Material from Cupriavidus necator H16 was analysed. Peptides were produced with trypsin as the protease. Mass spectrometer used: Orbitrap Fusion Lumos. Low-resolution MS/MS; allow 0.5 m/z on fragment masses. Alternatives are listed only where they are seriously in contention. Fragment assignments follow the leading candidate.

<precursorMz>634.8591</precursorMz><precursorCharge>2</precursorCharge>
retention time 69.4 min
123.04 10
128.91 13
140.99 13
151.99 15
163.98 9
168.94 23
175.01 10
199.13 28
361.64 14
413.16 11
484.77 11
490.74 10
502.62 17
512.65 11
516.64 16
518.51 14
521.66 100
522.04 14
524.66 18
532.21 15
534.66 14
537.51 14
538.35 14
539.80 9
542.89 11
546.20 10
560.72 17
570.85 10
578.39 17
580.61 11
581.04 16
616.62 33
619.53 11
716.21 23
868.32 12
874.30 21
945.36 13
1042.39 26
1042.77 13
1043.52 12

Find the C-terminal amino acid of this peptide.
Arginine, symbol R.

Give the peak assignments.
m/z 175.01: y1
m/z 546.20: y4
m/z 716.21: y6
m/z 874.30: y8
m/z 945.36: y9
m/z 1042.39: y10
m/z 521.66: y10 2+
m/z 578.39: y11 2+
m/z 199.13: a2

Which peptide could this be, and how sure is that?
LIPAGTGLAYHR (confidence 0.99)

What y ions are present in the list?
y1, y4, y6, y8, y9, y10 and y11.